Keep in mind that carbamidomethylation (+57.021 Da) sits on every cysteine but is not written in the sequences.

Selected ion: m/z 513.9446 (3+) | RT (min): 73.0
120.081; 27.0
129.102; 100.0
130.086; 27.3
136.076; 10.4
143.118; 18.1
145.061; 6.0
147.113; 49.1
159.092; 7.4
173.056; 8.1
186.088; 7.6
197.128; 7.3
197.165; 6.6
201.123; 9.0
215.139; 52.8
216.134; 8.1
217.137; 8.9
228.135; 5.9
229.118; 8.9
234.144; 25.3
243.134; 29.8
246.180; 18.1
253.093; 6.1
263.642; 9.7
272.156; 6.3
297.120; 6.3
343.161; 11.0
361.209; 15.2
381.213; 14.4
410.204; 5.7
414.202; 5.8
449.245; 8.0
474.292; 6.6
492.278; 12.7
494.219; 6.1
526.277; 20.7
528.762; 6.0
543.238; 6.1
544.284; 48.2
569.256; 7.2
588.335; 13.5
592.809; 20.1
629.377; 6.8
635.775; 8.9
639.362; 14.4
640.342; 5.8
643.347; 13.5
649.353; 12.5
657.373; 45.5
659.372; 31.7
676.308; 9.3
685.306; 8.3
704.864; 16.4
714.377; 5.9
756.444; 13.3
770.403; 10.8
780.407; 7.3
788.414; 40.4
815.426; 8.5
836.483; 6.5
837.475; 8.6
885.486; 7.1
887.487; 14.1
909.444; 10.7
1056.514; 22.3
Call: IEIKFEHVYFSK
Confidence: 99%
Modifications: none
Mass error: -0.9 ppm
Matched intensity: 52%
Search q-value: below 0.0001
Residues the ladder does not order: I1-E2
Ion assignments:
120.081; 27.0 (F immonium)
129.102; 100.0 (y1-H2O)
130.086; 27.3 (y1-NH3)
136.076; 10.4 (Y immonium)
143.118; 18.1 (?)
145.061; 6.0 (?)
147.113; 49.1 (y1)
159.092; 7.4 (?)
173.056; 8.1 (?)
186.088; 7.6 (?)
197.128; 7.3 (?)
197.165; 6.6 (?)
201.123; 9.0 (?)
215.139; 52.8 (a2)
216.134; 8.1 (y2-H2O)
217.137; 8.9 (?)
228.135; 5.9 (?)
229.118; 8.9 (?)
234.144; 25.3 (y2)
243.134; 29.8 (b2)
246.180; 18.1 (?)
253.093; 6.1 (?)
263.642; 9.7 (?)
272.156; 6.3 (?)
297.120; 6.3 (?)
343.161; 11.0 (?)
361.209; 15.2 (?)
381.213; 14.4 (y3)
410.204; 5.7 (internal VYF)
414.202; 5.8 (?)
449.245; 8.0 (b7 2+)
474.292; 6.6 (?)
492.278; 12.7 (?)
494.219; 6.1 (?)
526.277; 20.7 (?)
528.762; 6.0 (y8 2+)
543.238; 6.1 (?)
544.284; 48.2 (y4)
569.256; 7.2 (?)
588.335; 13.5 (?)
592.809; 20.1 (y9 2+)
629.377; 6.8 (?)
635.775; 8.9 (?)
639.362; 14.4 (?)
640.342; 5.8 (y10-H2O 2+)
643.347; 13.5 (y5)
649.353; 12.5 (y10 2+)
657.373; 45.5 (?)
659.372; 31.7 (?)
676.308; 9.3 (?)
685.306; 8.3 (?)
704.864; 16.4 (y11-H2O 2+)
714.377; 5.9 (?)
756.444; 13.3 (?)
770.403; 10.8 (?)
780.407; 7.3 (y6)
788.414; 40.4 (?)
815.426; 8.5 (?)
836.483; 6.5 (?)
837.475; 8.6 (?)
885.486; 7.1 (?)
887.487; 14.1 (?)
909.444; 10.7 (y7)
1056.514; 22.3 (y8)

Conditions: Enzymatic digestion was performed using trypsin. Note that the data were acquired on Orbitrap Exploris 480 with HCD fragmentation.